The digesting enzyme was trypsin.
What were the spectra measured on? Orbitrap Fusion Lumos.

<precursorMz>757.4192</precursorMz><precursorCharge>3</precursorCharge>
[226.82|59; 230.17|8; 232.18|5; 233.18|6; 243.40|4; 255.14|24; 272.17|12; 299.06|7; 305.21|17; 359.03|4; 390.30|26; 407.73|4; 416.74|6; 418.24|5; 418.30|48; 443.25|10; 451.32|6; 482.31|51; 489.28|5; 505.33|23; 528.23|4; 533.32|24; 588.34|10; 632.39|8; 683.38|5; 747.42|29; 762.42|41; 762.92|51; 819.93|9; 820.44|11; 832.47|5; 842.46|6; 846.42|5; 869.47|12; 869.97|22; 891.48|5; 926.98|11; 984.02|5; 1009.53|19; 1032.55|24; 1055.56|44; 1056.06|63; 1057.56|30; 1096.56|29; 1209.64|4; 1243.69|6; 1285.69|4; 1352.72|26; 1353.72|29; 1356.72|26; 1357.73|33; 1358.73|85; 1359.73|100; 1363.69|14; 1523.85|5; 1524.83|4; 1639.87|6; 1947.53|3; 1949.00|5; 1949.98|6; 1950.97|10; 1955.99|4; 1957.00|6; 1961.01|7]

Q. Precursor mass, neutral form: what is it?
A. 2269.236 Da, from (m/z − 1.00728) × 3.

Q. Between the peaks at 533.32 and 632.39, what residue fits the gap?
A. Subtraction gives 99.07, which matches the residue mass of valine (V) (99.07).

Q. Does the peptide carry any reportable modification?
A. Yes. Modification list: a TMTpro tag on the N-terminus, deamidation on N4 and a TMTpro tag on K8.

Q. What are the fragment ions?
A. {"305.21": "intact tag", "390.30": "a1+", "418.24": "y4+", "418.30": "b1+", "489.28": "y5+", "505.33": "a2+", "533.32": "b2+", "588.34": "y6+", "632.39": "b3+", "683.38": "y10++", "747.42": "b4+", "762.42": "y12++", "762.92": "y12++ 13C", "819.93": "y13++", "820.44": "y13++ 13C", "869.47": "y14++", "869.97": "y14++ 13C", "891.48": "b11++", "926.98": "y15++"}

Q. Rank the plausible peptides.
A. (+304.21)-IDVN(+0.98)GTSK(+304.21)EEVASGVR
Assignment confidence: 99%